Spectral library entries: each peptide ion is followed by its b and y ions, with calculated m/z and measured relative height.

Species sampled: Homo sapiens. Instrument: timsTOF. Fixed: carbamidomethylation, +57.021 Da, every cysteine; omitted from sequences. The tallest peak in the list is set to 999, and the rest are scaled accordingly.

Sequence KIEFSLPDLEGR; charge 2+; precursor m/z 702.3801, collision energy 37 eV
[232.140, 353] = y_2|[361.183, 344] = y_3|[371.229, 466] = b_3|[474.267, 999] = y_4|[518.297, 240] = b_4
[605.329, 203] = b_5|[686.347, 877] = y_6|[718.413, 353] = b_6|[799.431, 316] = y_7|[886.463, 303] = y_8
[930.493, 357] = b_8|[1033.531, 357] = y_9|[1162.574, 325] = y_10|[1172.620, 276] = b_10|[1275.658, 230] = y_11

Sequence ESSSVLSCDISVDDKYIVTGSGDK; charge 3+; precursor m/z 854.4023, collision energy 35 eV
[490.214, 85] = b_5|[564.262, 594] = y_6|[603.298, 462] = b_6|[663.331, 669] = y_7|[742.367, 528] = y_14(2+)
[776.415, 942] = y_8|[936.438, 189] = y_17(2+)|[979.954, 650] = y_18(2+)|[1036.496, 726] = y_19(2+)|[1086.031, 773] = y_20(2+)
[1129.547, 999] = y_21(2+)|[1173.062, 839] = y_22(2+)

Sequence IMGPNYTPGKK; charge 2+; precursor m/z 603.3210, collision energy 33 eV
[429.282, 962] = y_4|[530.330, 175] = y_5|[693.393, 678] = y_6|[777.360, 233] = b_7|[807.436, 423] = y_7
[904.489, 671] = y_8|[931.434, 66] = b_9|[961.510, 999] = y_9|[1092.551, 314] = y_10

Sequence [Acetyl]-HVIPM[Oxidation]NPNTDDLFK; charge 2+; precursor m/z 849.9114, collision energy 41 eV
[294.181, 882] = y_2|[522.292, 659] = y_4|[750.360, 521] = b_6|[847.413, 755] = b_7|[852.410, 670] = y_7
[949.463, 999] = y_8|[1063.505, 935] = y_9

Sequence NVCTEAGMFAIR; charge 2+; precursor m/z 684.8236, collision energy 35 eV
[214.119, 534] = b_2|[288.203, 282] = y_2|[359.240, 304] = y_3|[374.149, 235] = b_3|[475.197, 261] = b_4
[506.309, 903] = y_4|[604.240, 226] = b_5|[637.349, 578] = y_5|[675.277, 360] = b_6|[694.370, 956] = y_6
[765.408, 956] = y_7|[894.450, 452] = y_8|[995.498, 882] = y_9|[1155.529, 999] = y_10|[1254.597, 148] = y_11

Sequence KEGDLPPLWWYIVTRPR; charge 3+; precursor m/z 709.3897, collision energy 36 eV
[315.166, 341] = b_3|[545.811, 866] = y_8(2+)|[628.389, 383] = y_5|[638.851, 999] = y_9(2+)|[743.919, 708] = y_11(2+)
[792.446, 516] = y_12(2+)|[848.988, 549] = y_13(2+)|[850.467, 425] = b_8|[935.012, 566] = y_15(2+)|[999.533, 858] = y_16(2+)
[1486.832, 200] = y_11

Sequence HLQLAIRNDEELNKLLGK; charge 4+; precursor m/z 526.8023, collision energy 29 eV
[251.150, 388] = b_2|[317.218, 532] = y_3|[379.209, 639] = b_3|[430.302, 489] = y_4|[457.787, 999] = y_8(2+)
[492.293, 323] = b_4|[558.397, 560] = y_5|[563.330, 158] = b_5|[595.817, 934] = b_10(2+)|[660.339, 604] = b_11(2+)
[672.440, 604] = y_6|[676.414, 251] = b_6|[716.881, 812] = b_12(2+)|[773.902, 546] = b_13(2+)|[785.524, 467] = y_7
[806.954, 733] = y_14(2+)|[1319.670, 288] = b_11

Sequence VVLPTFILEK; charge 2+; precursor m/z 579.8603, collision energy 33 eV
[312.228, 398] = b_3|[389.239, 398] = y_3|[502.324, 367] = y_4|[649.392, 539] = y_5|[750.440, 406] = y_6
[847.492, 999] = y_7|[960.576, 70] = y_8

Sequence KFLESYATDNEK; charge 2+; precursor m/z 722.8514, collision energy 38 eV
[276.155, 999] = y_2|[390.198, 524] = y_3|[505.225, 459] = y_4|[518.297, 966] = b_4|[605.329, 369] = b_5
[677.310, 712] = y_6|[768.393, 475] = b_6|[927.405, 549] = y_8|[1056.448, 459] = y_9|[1169.532, 410] = y_10
[1169.547, 410] = b_10|[1316.600, 672] = y_11

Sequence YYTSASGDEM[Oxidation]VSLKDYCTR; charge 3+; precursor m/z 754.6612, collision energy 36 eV
[300.134, 410] = y_4(2+)|[327.134, 444] = b_2|[428.182, 384] = b_3|[436.197, 350] = y_3|[571.287, 879] = y_9(2+)
[599.261, 572] = y_4|[644.805, 393] = y_10(2+)|[709.326, 615] = y_11(2+)|[714.288, 828] = y_5|[766.840, 196] = y_12(2+)
[795.350, 879] = y_13(2+)|[838.866, 675] = y_14(2+)|[842.383, 760] = y_6|[874.385, 999] = y_15(2+)|[917.901, 785] = y_16(2+)
[955.467, 478] = y_7|[968.425, 478] = y_17(2+)|[1042.499, 538] = y_8|[1049.956, 572] = y_18(2+)

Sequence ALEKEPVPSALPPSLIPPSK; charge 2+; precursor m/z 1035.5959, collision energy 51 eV
[428.250, 652] = y_4|[442.266, 999] = b_4|[541.334, 423] = y_5|[571.309, 491] = b_5|[767.430, 593] = b_7
[951.515, 660] = b_9|[1135.636, 415] = b_11|[1499.883, 76] = y_15